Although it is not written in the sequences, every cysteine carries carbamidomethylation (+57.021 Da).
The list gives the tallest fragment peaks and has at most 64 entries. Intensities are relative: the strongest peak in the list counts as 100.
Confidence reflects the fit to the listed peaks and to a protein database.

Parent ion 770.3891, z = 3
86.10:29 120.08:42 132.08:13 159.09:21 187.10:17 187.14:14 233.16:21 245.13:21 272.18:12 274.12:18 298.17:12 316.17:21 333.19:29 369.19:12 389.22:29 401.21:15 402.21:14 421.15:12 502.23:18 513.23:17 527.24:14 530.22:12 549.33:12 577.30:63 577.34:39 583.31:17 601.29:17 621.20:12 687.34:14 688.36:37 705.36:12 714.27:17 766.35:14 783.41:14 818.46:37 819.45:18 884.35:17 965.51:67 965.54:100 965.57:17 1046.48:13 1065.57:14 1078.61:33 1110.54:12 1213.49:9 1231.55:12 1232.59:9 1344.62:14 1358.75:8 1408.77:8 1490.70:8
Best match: VTLDATGNEGSWLFIQPFWK
Confidence: highly likely, 90%
Elemental formula: C110H157N25O30
Monoisotopic mass: 2308.1528 Da
Mass error: -3.2 ppm
Backbone bonds with an ion: 6 of 19
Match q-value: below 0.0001
From protein: Inositol 1,4,5-trisphosphate-gated calcium channel ITPR3 (ITPR3, Q14573)
Species: Homo sapiens
Precursor neutral mass: 2308.145 Da
Annotation: 86.10 = immonium L/I, 120.08 = immonium F, 159.09 = immonium W, 274.12 = int(SW), 316.17 = y2-NH3+, 333.19 = y2+, 389.22 = int(FIQ), 401.21 = y6-NH3++, 577.30 = y4+, 583.31 = b6-H2O+, 705.36 = y5+, 818.46 = y6+, 965.51 = y7+, 1046.48 = y18-NH3++, 1078.61 = y8+, 1231.55 = b12+, 1344.62 = b13+

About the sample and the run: Taxon: Homo sapiens. The sample was digested using trypsin. Acquired on TripleTOF 5600.